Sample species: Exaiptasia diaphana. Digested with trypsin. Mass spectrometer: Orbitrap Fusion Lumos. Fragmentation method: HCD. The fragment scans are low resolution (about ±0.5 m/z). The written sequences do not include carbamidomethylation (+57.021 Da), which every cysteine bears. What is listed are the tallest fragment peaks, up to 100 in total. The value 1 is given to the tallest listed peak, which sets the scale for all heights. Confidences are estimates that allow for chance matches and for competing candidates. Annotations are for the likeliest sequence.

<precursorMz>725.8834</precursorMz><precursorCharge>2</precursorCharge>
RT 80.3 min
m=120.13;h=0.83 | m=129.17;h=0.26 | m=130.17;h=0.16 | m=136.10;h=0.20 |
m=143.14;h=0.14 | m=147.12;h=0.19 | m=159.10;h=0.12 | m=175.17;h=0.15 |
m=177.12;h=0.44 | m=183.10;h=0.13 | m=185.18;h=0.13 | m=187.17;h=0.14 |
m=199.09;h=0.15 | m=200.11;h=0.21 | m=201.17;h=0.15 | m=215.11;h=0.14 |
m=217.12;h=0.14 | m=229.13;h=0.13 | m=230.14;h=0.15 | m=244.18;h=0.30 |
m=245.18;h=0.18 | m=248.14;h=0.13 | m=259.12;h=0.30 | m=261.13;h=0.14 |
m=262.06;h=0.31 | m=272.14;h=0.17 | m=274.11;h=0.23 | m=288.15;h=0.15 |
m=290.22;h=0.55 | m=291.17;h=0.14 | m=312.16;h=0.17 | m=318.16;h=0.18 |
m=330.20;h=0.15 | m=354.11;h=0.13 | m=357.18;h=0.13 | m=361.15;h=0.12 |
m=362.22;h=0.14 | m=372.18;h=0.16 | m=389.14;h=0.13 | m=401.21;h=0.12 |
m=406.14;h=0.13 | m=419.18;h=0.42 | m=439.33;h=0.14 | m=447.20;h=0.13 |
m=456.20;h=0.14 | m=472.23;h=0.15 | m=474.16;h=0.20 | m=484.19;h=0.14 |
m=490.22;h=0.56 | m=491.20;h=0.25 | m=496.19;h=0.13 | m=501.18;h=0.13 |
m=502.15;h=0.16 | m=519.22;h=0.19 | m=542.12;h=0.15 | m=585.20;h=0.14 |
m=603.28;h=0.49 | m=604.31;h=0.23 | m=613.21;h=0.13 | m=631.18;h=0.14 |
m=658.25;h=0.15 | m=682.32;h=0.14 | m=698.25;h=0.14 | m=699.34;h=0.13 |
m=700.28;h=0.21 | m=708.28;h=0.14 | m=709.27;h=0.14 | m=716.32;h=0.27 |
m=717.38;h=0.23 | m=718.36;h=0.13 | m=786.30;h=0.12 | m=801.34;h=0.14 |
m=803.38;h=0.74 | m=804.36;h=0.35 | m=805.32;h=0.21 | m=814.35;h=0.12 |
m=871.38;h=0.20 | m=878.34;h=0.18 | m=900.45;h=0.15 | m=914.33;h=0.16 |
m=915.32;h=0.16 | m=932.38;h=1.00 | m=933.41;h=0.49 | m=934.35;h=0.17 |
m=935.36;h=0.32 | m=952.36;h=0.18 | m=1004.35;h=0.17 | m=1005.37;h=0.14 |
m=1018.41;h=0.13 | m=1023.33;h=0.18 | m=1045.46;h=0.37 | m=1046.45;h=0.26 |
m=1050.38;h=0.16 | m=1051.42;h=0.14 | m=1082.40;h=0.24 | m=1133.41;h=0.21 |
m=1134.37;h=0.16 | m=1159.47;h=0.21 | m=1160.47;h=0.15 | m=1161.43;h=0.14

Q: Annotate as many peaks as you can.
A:
* 147.12 = y1 +K
* 248.14 = y2 +T
* 362.22 = y3 +N
* 419.18 = y4 +G
* 490.22 = y5 +A
* 603.28 = y6 +L
* 716.32 = y7 +L
* 803.38 = y8 +S
* 932.38 = y9 +E
* 1045.46 = y10 +L
* 1159.47 = y11 +N
* 406.14 = b4
* 519.22 = b5 +L
* 274.11 = b3-H2O
* 389.14 = b4-NH3
* 501.18 = b5-H2O
* 502.15 = b5-NH3
* 631.18 = b6-NH3
* 120.13 = immonium F
* 604.31 = y6 isotope
* 804.36 = y8 isotope
* 933.41 = y9 isotope
* 1046.45 = y10 isotope
* 1160.47 = y11 isotope

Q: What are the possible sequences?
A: GSFNLESLLAGNTK
Certainty: very high